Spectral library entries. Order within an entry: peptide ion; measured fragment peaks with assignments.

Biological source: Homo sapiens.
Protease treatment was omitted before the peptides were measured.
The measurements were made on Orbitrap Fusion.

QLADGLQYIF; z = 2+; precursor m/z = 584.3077
• 84.043 : 28 "imm. Q-NH3"
• 86.096 : 271 "imm. L/I"
• 101.071 : 36 "a1"
• 120.080 : 92 "imm. F"
• 136.076 : 256 "imm. Y"
• 166.086 : 139 "y1"
• 173.485 : 49
• 242.150 : 34 "b2"
• 244.093 : 32 "internal ADG"
• 249.160 : 36
• 279.170 : 83 "y2"
• 363.692 : 28
• 410.204 : 27 "b4-H2O"
• 467.227 : 35 "b5-H2O"
• 468.210 : 71 "b5-NH3"
• 485.234 : 45 "b5"
• 555.683 : 30
• 565.913 : 32
• 567.057 : 32
• 567.142 : 33
• 569.913 : 32
• 570.224 : 33
• 573.109 : 31
• 580.309 : 30 "b6-H2O"
• 581.299 : 30 "b6-NH3"
• 589.529 : 30
• 592.781 : 28
• 598.320 : 81 "b6"
• 599.955 : 27
• 602.261 : 32
• 708.368 : 83 "b7-H2O"
• 709.359 : 39
• 726.378 : 288 "b7"
• 871.430 : 81 "b8-H2O"
• 872.418 : 70 "b8-NH3"
• 889.441 : 1000 "b8"
• 907.427 : 32
• 974.528 : 53 "a9"
• 985.506 : 29 "b9-NH3"
• 1002.525 : 856 "b9"
Assignment confidence: 99%